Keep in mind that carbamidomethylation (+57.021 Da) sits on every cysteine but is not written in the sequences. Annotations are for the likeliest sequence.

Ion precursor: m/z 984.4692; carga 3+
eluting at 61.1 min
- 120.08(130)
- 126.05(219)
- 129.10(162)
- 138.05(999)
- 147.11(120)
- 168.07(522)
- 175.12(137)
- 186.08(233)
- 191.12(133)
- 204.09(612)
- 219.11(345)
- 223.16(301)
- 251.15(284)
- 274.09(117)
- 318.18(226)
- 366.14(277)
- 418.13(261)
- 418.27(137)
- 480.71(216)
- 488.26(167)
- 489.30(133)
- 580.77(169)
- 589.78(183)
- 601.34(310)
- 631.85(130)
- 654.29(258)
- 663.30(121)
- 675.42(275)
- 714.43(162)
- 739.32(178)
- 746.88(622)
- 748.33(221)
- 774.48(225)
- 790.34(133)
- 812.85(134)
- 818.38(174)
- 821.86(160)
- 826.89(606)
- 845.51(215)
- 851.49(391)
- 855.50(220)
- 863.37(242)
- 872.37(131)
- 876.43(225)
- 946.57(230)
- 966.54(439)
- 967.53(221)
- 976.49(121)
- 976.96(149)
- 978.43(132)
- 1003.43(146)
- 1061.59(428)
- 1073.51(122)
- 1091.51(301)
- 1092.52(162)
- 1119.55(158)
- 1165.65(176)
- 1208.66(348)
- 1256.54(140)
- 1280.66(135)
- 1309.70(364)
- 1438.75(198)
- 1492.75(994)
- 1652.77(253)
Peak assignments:
147.11 y1
418.27 y4
489.30 y5
774.48 y8
845.51 y9
946.57 y10
1061.59 y11
1208.66 y12
1309.70 y13
1438.75 y14
251.15 b2
219.11 b4++
790.34 b7
978.43 b9
1091.51 b10
589.78 b11++
663.30 b12++
821.86 b15++
872.37 b16++
1003.43 b18++
129.10 y1-H2O
480.71 b9-H2O++
1073.51 b10-H2O
580.77 b11-H2O++
654.29 b12-H2O++
748.33 b14-H2O++
812.85 b15-H2O++
863.37 b16-H2O++
223.16 a2
120.08 imm(F)
Candidates, best first:
1. HIEGTHDSTISM[Oxidation]STETFDTAVSVATVAK, near certain, 99%
PTMs: oxidation on M12
Calculated mass: 2950.3866 Da
Mass error: -0.3 ppm
Share of listed intensity explained: 38%
Bond coverage: 17 of 27
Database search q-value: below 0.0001
From protein: Vitellogenin domain-containing protein (apobb.1, A0A8C4GX89)
Taxon: Dicentrarchus labrax
Measured neutral mass: 2950.386 Da

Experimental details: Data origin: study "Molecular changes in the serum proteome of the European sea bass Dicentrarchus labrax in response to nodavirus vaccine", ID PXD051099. The origin of the sample is Dicentrarchus labrax. The sample: material: blood serum. Proteins were proteolysed with trypsin. Data acquired on Orbitrap Exploris 480.